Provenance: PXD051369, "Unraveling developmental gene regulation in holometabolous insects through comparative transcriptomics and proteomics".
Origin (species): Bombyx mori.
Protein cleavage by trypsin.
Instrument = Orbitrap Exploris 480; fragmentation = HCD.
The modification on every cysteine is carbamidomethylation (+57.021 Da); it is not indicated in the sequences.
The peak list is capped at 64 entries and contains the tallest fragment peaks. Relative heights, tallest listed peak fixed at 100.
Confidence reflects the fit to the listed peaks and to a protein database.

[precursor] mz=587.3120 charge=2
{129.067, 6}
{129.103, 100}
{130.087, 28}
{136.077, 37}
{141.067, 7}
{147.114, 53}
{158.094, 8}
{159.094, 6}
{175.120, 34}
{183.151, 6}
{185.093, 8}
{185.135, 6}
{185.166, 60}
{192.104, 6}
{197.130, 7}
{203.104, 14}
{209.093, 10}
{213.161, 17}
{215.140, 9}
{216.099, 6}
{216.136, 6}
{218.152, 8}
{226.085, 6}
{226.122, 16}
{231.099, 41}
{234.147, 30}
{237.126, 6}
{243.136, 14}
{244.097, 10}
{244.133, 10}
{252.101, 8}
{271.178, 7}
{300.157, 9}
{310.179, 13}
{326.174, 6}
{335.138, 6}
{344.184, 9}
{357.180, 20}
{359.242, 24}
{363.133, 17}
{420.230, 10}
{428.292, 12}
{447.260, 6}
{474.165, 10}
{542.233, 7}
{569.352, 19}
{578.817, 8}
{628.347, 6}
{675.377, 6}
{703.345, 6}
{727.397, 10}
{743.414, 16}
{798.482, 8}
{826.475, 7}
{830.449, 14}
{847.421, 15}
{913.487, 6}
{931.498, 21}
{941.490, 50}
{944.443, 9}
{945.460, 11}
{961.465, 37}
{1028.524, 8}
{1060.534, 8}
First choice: IVNGDDLNSVK
Conf.: 98%
PTMs: none | Formula: C49H84N14O19 | Mass error: +4.9 ppm | Share of listed intensity explained: 35% | Bonds covered: 6 of 10 | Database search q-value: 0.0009 | From protein: Aminopeptidase (101745887, I3VR83) | Species: Bombyx mori | Stretches of unproven order: G4-D5, D6-L7, N8-V10
Peaks accounted for:
y1-H2O	129.103
a2	185.166
y1	147.114
y9	961.465
y1-NH3	130.087
b2	213.161
y8	847.421
b3-NH3	310.179
y9-NH3	944.443
y10	1060.534
y4	447.260
y6	675.377